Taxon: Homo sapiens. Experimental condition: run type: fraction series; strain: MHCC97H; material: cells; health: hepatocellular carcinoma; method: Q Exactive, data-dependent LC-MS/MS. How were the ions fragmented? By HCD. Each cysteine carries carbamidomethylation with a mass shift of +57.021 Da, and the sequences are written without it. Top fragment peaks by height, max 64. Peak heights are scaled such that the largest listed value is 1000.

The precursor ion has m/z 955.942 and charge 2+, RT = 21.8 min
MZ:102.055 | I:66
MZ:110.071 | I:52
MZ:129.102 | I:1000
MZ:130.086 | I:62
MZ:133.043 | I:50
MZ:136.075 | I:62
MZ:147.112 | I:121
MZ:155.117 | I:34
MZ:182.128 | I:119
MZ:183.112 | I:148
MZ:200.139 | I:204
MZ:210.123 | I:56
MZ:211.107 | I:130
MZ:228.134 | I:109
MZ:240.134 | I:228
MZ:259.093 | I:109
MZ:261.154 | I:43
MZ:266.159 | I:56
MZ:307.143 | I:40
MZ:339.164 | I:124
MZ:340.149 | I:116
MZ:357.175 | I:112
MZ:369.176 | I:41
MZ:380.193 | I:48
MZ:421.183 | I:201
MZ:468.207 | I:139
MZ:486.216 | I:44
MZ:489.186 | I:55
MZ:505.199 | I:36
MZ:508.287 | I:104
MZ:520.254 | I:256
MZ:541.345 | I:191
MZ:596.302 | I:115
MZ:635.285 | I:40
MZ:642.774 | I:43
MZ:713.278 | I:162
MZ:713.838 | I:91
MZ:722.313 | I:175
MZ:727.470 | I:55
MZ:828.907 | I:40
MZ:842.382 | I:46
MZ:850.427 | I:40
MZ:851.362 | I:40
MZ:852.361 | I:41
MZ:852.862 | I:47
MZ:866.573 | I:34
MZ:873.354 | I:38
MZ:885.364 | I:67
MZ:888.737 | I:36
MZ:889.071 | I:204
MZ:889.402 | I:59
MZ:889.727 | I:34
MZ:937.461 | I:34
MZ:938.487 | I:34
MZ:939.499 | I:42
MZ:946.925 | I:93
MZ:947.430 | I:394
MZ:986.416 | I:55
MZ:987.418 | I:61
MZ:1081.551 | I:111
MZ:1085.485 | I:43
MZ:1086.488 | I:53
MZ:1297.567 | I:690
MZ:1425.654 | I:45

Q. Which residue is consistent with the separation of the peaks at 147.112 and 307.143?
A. Gap 160.031: cysteine (C) with carbamidomethylation, residue mass 160.031.

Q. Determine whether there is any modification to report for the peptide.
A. Negative.

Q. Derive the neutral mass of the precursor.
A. Applying (m/z − 1.00728) × 2 yields 1909.869 Da.

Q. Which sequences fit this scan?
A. QVEEKPDVTYSDVGGCK [99%]

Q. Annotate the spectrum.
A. 147.112 y1 +K | 307.143 y2 +C | 421.183 y4 +GG | 520.254 y5 +V | 635.285 y6 +D | 722.313 y7 +S | 885.364 y8 +Y | 986.416 y9 +T | 1085.485 y10 +V | 1297.567 y12 +PD | 1425.654 y13 +K | 842.382 y15++ +EE | 228.134 b2 +QV | 357.175 b3 +E | 486.216 b4 +E | 129.102 y1-H2O | 130.086 y1-NH3 | 210.123 b2-H2O | 211.107 b2-NH3 | 339.164 b3-H2O | 340.149 b3-NH3 | 468.207 b4-H2O | 596.302 b5-H2O | 200.139 a2 | 946.925 p-H2O++ | 947.430 p-NH3++ | 259.093 EE internal | 102.055 imm E | 133.043 imm C(cam) | 136.075 imm Y | 987.418 y9 13C | 1086.488 y10 13C

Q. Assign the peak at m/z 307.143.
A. What appears at m/z 307.143 is y2, namely the last 2 residues (CK), charge 1+.

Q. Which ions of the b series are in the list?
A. b2, b3 and b4.

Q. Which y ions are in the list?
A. y1, y2, y4, y5, y6, y7, y8, y9, y10, y12, y13 and y15.